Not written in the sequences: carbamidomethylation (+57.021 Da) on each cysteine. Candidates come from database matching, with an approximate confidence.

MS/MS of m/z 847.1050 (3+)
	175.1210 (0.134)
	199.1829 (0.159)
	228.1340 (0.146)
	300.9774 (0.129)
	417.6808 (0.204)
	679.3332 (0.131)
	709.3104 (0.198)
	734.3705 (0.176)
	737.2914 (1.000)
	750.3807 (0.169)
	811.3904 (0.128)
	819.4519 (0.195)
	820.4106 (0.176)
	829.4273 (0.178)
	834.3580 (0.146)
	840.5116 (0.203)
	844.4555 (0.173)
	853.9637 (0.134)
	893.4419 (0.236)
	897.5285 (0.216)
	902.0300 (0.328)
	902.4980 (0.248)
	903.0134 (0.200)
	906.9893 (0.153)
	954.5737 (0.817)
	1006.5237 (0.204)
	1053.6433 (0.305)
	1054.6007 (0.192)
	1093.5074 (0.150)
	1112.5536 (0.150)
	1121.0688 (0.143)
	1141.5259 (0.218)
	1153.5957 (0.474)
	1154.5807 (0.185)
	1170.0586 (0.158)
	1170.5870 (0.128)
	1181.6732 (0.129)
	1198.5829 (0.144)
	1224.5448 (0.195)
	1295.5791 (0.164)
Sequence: HSDSYFPPPLGCGAVGGPVLEALAK
Chance of being right: 90%
Elemental formula: C115H175N29O34S | Calculated monoisotopic mass: 2538.2577 Da | Precursor error: +14.0 ppm | Intensity explained: 40% | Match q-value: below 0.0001 | Protein's organism: Homo sapiens | Order not shown by the fragments: H1-F6, P8-L10, G11-C12, G13-A14, P18-K25
Peak identities: {"b6": 737.2914, "y10": 954.5737, "y11": 1053.6433, "b10": 1141.5259, "y9": 897.5285, "b7^2": 417.6808, "y8": 840.5116, "y18-H2O^2": 844.4555, "b7": 834.3580, "internal GAV": 228.1340, "y13": 1181.6732}

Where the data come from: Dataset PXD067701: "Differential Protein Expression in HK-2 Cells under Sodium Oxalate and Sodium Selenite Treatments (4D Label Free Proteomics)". The sample derives from Homo sapiens. Proteolysis was carried out with trypsin. The instrument in this experiment was Q Exactive; ions were fragmented by HCD.